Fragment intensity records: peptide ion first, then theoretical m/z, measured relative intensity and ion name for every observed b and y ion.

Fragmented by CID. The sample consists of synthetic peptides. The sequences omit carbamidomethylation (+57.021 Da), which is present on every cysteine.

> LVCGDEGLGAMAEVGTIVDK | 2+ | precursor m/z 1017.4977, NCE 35
361.208,140 (y3)
373.190,38 (b3)
474.292,75 (y4)
545.239,65 (b5)
567.297,18 (y11++)
575.340,85 (y5)
632.361,547 (y6)
652.350,14 (y13++)
674.281,50 (b6)
680.861,7 (y14++)
731.303,355 (b7)
731.430,355 (y7)
745.382,43 (y15++)
844.387,369 (b8)
860.472,229 (y8)
901.408,147 (b9)
911.422,929 (y18++)
931.509,342 (y9)
960.956,20 (y19++)
972.445,279 (b10)
1062.550,618 (y10)
1103.486,117 (b11)
1133.587,221 (y11)
1174.523,186 (b12)
1190.609,999 (y12)
1303.566,221 (b13)
1303.693,221 (y13)
1360.714,364 (y14)
1402.634,252 (b14)
1459.656,28 (b15)
1489.757,166 (y15)
1560.703,69 (b16)
1604.784,15 (y16)
1661.805,93 (y17)
1673.787,143 (b17)
1772.856,99 (b18)
1821.836,15 (y18)
1887.883,60 (b19)

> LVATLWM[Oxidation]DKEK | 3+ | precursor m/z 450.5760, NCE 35
147.113,1 (y1)
202.629,1 (y3++)
213.160,75 (b2)
260.142,1 (y4++)
276.155,1 (y2)
284.197,5 (b3)
333.660,1 (y5++)
385.245,3 (b4)
404.250,4 (y3)
426.700,13 (y6++)
483.242,11 (y7++)
498.329,1 (b5)
519.277,2 (y4)
533.766,33 (y8++)
537.786,23 (b9++)
569.284,999 (y9++)
602.308,3 (b10++)
618.818,43 (y10++)
666.313,1 (y5)
684.408,1 (b6)
852.392,1 (y6)
946.470,1 (b8)
965.476,1 (y7)
1074.565,1 (b9)

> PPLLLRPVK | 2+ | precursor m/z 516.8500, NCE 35
147.113,2 (y1)
195.113,14 (b2)
246.181,3 (y2)
250.171,1 (y4++)
308.197,44 (b3)
343.234,46 (y3)
345.737,13 (b6++)
363.255,5 (y6++)
394.263,8 (b7++)
419.797,63 (y7++)
421.281,62 (b4)
443.797,57 (b8++)
468.324,999 (y8++)
499.335,69 (y4)
534.365,19 (b5)
612.419,139 (y5)
690.466,59 (b6)
725.503,183 (y6)
787.519,1 (b7)
838.587,138 (y7)
886.587,30 (b8)
935.640,173 (y8)

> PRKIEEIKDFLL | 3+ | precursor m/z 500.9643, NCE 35
245.186,21 (y2)
248.174,6 (b4++)
254.161,14 (b2)
312.695,30 (b5++)
318.192,1 (y5++)
377.216,40 (b6++)
382.256,15 (b3)
392.254,8 (y3)
433.758,65 (b7++)
439.255,2 (y7++)
495.340,8 (b4)
497.806,1 (b8++)
507.281,3 (y4)
555.319,195 (b9++)
560.318,7 (y9++)
624.366,45 (y10++)
624.383,45 (b5)
628.854,145 (b10++)
635.376,41 (y5)
685.396,999 (b11++)
702.417,7 (y11++)
748.460,40 (y6)
753.425,29 (b6)
866.509,65 (b7)
877.503,26 (y7)
994.604,7 (b8)
1006.546,2 (y8)
1109.631,2 (b9)
1119.630,1 (y9)

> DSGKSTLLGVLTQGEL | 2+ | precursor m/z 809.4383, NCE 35
260.088,8 (b3)
261.145,8 (y2)
318.166,38 (y3)
388.183,34 (b4)
430.230,17 (b9++)
446.225,126 (y4)
475.215,27 (b5)
479.764,17 (b10++)
536.306,20 (b11++)
547.272,355 (y5)
576.262,80 (b6)
650.859,76 (b13++)
660.356,759 (y6)
679.370,90 (b14++)
679.898,71 (y13++)
689.346,329 (b7)
708.409,128 (y14++)
743.891,271 (b15++)
751.925,105 (y15++)
759.425,115 (y7)
802.430,75 (b8)
816.446,192 (y8)
859.452,90 (b9)
929.530,364 (y9)
958.520,999 (b10)
1042.614,98 (y10)
1071.604,487 (b11)
1143.662,27 (y11)
1172.652,157 (b12)
1230.694,38 (y12)
1300.711,126 (b13)
1357.732,30 (b14)
1358.789,35 (y13)
1415.810,2 (y14)
1486.775,3 (b15)

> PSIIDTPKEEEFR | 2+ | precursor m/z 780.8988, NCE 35
298.176,133 (b3)
322.187,392 (y2)
411.260,80 (b4)
419.209,10 (y6++)
451.230,94 (y3)
491.266,5 (b9++)
518.259,57 (y8++)
526.287,225 (b5)
575.772,28 (y9++)
580.273,153 (y4)
620.309,3 (b11++)
627.335,63 (b6)
632.314,144 (y10++)
688.856,210 (y11++)
693.843,11 (b12++)
709.315,102 (y5)
724.388,41 (b7)
732.372,303 (y12++)
837.410,54 (y6)
852.483,17 (b8)
934.463,999 (y7)
981.525,56 (b9)
1035.510,699 (y8)
1110.568,73 (b10)
1150.537,704 (y9)
1239.610,318 (b11)
1263.622,277 (y10)
1376.706,27 (y11)
1386.679,37 (b12)
1463.738,15 (y12)

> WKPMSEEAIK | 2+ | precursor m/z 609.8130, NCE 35
260.197,5 (y2)
295.163,1 (y5++)
315.182,128 (b2)
331.234,6 (y3)
404.199,1 (y7++)
444.700,1 (b7++)
452.726,11 (y8++)
460.277,11 (y4)
480.218,8 (b8++)
516.773,24 (y9++)
543.275,1 (b4)
589.319,9 (y5)
630.307,1 (b5)
676.351,8 (y6)
759.349,6 (b6)
807.392,10 (y7)
888.392,4 (b7)
904.444,999 (y8)
959.429,7 (b8)
1032.539,2 (y9)
1072.513,23 (b9)

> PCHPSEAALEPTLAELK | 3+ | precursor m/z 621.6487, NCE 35
195.123,1 (y3++)
198.078,1 (b3++)
258.091,6 (b2)
260.197,27 (y2)
290.121,3 (b5++)
337.708,4 (y6++)
354.642,20 (b6++)
386.234,201 (y7++)
389.239,14 (y3)
390.161,92 (b7++)
395.150,22 (b3)
425.679,261 (b8++)
450.755,16 (y8++)
460.277,39 (y4)
482.221,234 (b9++)
492.202,6 (b4)
507.298,39 (y9++)
542.816,16 (y10++)
546.743,999 (b10++)
573.361,25 (y5)
578.335,7 (y11++)
579.234,14 (b5)
595.269,38 (b11++)
642.856,4 (y12++)
645.793,7 (b12++)
674.408,22 (y6)
702.335,13 (b13++)
708.277,14 (b6)
734.898,26 (y14++)
737.853,31 (b14++)
771.461,688 (y7)
779.314,35 (b7)
802.375,57 (b15++)
803.428,9 (y15++)
850.351,114 (b8)
858.917,41 (b16++)
883.443,7 (y16++)
900.504,194 (y8)
963.435,57 (b9)
1013.588,96 (y9)
1084.625,17 (y10)
1092.478,88 (b10)
1155.662,5 (y11)
1284.705,1 (y12)

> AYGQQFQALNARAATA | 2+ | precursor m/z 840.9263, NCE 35
262.140,31 (y3)
292.129,3 (b3)
333.177,17 (y4)
394.225,7 (y8++)
420.188,22 (b4)
489.278,11 (y5)
548.246,39 (b5)
560.315,98 (y6)
567.307,23 (y11++)
631.336,52 (y12++)
674.358,340 (y7)
674.841,340 (b12++)
695.315,126 (b6)
695.365,126 (y13++)
710.360,360 (b13++)
723.876,142 (y14++)
745.879,146 (b14++)
787.442,999 (y8)
796.402,991 (b15++)
805.408,218 (y15++)
823.373,689 (b7)
858.479,166 (y9)
894.410,85 (b8)
986.538,114 (y10)
1007.495,107 (b9)
1121.537,65 (b10)
1133.606,134 (y11)
1192.575,10 (b11)
1261.665,50 (y12)
1348.676,90 (b12)
1419.713,155 (b13)
1446.745,5 (y14)
1490.750,4 (b14)

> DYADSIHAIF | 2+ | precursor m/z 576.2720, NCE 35
166.086,114 (y1)
279.098,157 (b2)
279.170,157 (y2)
344.195,1 (y6++)
350.135,74 (b3)
350.207,74 (y3)
401.672,1 (b7++)
437.190,57 (b8++)
437.227,57 (y8++)
465.162,42 (b4)
487.266,58 (y4)
493.733,470 (b9++)
518.759,13 (y9++)
552.194,22 (b5)
600.350,25 (y5)
665.278,24 (b6)
687.382,57 (y6)
802.337,160 (b7)
802.409,160 (y7)
873.374,427 (b8)
873.446,427 (y8)
986.458,999 (b9)

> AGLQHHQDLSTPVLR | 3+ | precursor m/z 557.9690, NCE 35
175.119,31 (y1)
194.139,1 (y3++)
242.150,127 (b3)
242.666,127 (y4++)
254.137,4 (b5++)
288.203,25 (y2)
293.190,30 (y5++)
322.667,34 (b6++)
370.208,24 (b4)
386.696,167 (b7++)
387.271,71 (y3)
393.248,1 (y7++)
444.210,999 (b8++)
484.324,783 (y4)
500.752,891 (b9++)
507.267,59 (b5)
514.790,50 (y9++)
544.268,297 (b10++)
583.320,157 (y10++)
585.372,430 (y5)
594.791,156 (b11++)
643.318,20 (b12++)
644.326,176 (b6)
651.849,295 (y11++)
672.404,675 (y6)
692.852,64 (b13++)
715.879,108 (y12++)
749.394,51 (b14++)
772.385,74 (b7)
772.421,74 (y13++)
785.488,221 (y7)
800.931,22 (y14++)
887.412,43 (b8)
900.515,143 (y8)
1000.496,31 (b9)
1028.573,22 (y9)
1087.528,16 (b10)
1165.632,9 (y10)
1188.576,10 (b11)

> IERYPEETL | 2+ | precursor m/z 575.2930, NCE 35
233.150,165 (y2)
243.134,81 (b2)
330.179,7 (b5++)
362.192,23 (y3)
394.701,13 (b6++)
399.235,77 (b3)
459.222,69 (b7++)
509.746,999 (b8++)
518.751,56 (y8++)
562.298,157 (b4)
588.288,117 (y5)
659.351,33 (b5)
751.351,65 (y6)
788.394,126 (b6)
907.452,117 (y7)
917.436,358 (b7)
1018.484,84 (b8)
1036.495,23 (y8)

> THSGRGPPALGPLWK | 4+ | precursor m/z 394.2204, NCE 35
120.061,24 (b2++)
147.113,12 (y1)
167.100,2 (y2++)
180.428,2 (b5+++)
199.435,11 (b6+++)
239.114,9 (b2)
264.137,71 (b8+++)
270.138,1 (b5++)
272.168,388 (y4++)
287.816,27 (b9+++)
300.679,597 (y5++)
325.510,174 (b10+++)
326.146,37 (b3)
333.192,23 (y2)
344.518,645 (b11+++)
347.175,73 (b7++)
357.221,230 (y6++)
383.167,29 (b4)
395.701,1 (b8++)
397.905,2 (y11+++)
431.220,999 (b9++)
441.266,10 (y8++)
446.276,53 (y3)
476.590,32 (b14+++)
487.762,443 (b10++)
516.273,608 (b11++)
518.303,7 (y10++)
539.268,6 (b5)
543.329,373 (y4)
596.290,3 (b6)
596.353,3 (y11++)
600.350,335 (y5)
668.380,1 (y13++)
713.434,58 (y6)
714.381,26 (b14++)
784.472,2 (y7)
861.433,1 (b9)